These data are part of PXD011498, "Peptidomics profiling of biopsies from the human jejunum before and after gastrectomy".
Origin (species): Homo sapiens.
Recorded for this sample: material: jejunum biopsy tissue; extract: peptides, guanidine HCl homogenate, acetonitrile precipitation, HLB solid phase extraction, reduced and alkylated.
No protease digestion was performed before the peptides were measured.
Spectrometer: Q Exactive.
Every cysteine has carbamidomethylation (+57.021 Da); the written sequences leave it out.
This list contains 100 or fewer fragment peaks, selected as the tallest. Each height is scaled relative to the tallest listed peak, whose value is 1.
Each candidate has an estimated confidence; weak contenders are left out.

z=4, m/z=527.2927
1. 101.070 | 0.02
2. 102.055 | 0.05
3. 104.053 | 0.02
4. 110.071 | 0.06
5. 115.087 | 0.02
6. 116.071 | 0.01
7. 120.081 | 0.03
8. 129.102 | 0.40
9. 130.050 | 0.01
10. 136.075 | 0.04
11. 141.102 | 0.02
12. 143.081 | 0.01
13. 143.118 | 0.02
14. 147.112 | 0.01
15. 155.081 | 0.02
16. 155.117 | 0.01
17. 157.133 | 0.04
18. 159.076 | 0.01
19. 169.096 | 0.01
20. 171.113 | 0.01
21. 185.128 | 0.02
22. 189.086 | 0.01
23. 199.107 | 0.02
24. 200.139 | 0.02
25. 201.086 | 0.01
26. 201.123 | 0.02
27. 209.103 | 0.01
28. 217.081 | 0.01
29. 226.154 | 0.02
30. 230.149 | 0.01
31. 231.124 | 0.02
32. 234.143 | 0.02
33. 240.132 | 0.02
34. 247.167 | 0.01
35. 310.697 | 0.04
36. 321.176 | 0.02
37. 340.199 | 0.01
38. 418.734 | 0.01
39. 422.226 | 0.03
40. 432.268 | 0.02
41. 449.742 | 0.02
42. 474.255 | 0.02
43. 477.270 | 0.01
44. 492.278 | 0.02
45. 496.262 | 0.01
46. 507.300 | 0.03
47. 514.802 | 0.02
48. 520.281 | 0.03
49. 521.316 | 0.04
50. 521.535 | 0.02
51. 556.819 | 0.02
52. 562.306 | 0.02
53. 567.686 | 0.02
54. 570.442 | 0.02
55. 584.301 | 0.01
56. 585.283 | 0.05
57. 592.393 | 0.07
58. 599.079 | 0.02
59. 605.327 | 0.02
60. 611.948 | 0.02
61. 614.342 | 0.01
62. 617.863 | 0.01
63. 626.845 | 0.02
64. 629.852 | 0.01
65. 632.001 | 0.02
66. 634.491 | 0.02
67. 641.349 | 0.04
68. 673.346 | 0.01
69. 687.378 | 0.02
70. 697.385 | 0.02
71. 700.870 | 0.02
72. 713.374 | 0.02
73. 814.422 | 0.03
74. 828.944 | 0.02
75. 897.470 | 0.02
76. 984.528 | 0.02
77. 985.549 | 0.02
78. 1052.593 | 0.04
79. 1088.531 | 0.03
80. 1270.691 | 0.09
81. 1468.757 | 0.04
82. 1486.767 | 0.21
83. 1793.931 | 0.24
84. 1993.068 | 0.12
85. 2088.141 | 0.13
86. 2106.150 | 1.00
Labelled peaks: 102.06 (immonium E) | 110.07 (immonium H) | 129.10 (y1-H2O) | 136.08 (immonium Y) | 147.11 (y1) | 157.13 (a2) | 185.13 (b2) | 234.14 (y2) | 310.70 (b6^2) | 321.18 (y3) | 418.73 (b8^2) | 422.23 (y4) | 432.27 (b4-H2O) | 492.28 (internal VTKY) | 496.26 (y14^3) | 521.32 (b5) | 556.82 (y10^2) | 585.28 (y5) | 626.85 (y12-H2O^2) | 641.35 (y18^3) | 697.39 (b14^2) | 713.37 (y6) | 814.42 (y7) | 828.94 (y16^2) | 897.47 (y17^2) | 984.53 (y9) | 1270.69 (y12) | 1468.76 (y14-H2O) | 1486.77 (y14) | 1793.93 (y17) | 1993.07 (y19) | 2106.15 (precursor)
Putative IDs:
1) LAKHAVSEGTKAVTKYTSSK: 99%
PTMs: none; Theoretical neutral mass: 2105.1481 Da; Explained intensity: 72%; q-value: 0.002; Residues whose order the peaks leave open: S7-E8, G9-T10, A12-V13